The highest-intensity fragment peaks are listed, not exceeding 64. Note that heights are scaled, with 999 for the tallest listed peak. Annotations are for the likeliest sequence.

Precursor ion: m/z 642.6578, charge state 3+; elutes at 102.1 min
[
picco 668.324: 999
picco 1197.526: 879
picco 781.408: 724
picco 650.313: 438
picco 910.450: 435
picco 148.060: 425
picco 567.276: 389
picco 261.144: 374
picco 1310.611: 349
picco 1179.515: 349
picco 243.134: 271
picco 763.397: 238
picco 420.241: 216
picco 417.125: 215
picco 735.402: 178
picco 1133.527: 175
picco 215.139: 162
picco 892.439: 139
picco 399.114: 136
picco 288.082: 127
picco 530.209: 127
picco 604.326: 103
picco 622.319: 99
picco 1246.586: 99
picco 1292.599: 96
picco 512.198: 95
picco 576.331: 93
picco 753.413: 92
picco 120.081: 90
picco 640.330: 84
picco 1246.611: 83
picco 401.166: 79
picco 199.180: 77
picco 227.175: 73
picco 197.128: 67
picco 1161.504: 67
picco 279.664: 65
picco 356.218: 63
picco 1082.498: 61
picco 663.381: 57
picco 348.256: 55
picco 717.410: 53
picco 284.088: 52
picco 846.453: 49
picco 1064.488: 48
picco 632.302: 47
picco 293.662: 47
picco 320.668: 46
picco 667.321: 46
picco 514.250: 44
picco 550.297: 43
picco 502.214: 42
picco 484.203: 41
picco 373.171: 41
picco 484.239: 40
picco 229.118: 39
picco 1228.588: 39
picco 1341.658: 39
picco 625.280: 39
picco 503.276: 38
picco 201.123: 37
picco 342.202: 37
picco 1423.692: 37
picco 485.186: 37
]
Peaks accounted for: 148.06 [y1], 261.14 [y2], 420.24 [b1], 567.28 [b2], 668.32 [b3], 781.41 [b4], 910.45 [b5], 1082.50 [b7], 1197.53 [b8], 1310.61 [b9], 1423.69 [b10], 243.13 [y2-H2O], 503.28 [b2-CH4SO], 604.33 [b3-CH4SO], 650.31 [b3-H2O], 717.41 [b4-CH4SO], 763.40 [b4-H2O], 846.45 [b5-CH4SO], 892.44 [b5-H2O], 1064.49 [b7-H2O], 1133.53 [b8-CH4SO], 1179.52 [b8-H2O], 1246.61 [b9-CH4SO], 1292.60 [b9-H2O], 640.33 [a3], 753.41 [a4], 197.13 [int. TL-H2O], 199.18 [int. LI-CO], 201.12 [int. DL-CO], 215.14 [int. TL], 227.18 [int. LI], 229.12 [int. DL], 288.08 [int. GDD], 342.20 [int. DLI], 356.22 [int. ILE], 401.17 [int. GDDL], 417.13 [int. EGDD]
Leading candidate: (+304.21)-DM(+15.99)TLEGDDLILEIE
Match probability: 99%
Lower-ranked matches: n/a
Modifications: a TMTpro tag on the N-terminus and oxidation on M2 | Chemical formula: C76[13C]7H137N15[15N]2O32S | Monoisotopic mass: 1924.9512 Da | Mass error: +0.2 ppm | Intensity explained: 82% | Protein's organism: Rattus norvegicus | Precursor neutral mass: 1924.952 Da

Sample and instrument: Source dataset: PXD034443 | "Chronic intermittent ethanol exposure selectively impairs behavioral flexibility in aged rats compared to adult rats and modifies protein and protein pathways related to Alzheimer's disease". Organism(s): Rattus norvegicus. Conditions of this sample: material: hippocampus; time: aged (70 weeks old at start); tmt mix: ethanol gavage and water gavage rats; fraction: 2. Proteolysis was carried out with trypsin. Instrument = Q Exactive HF.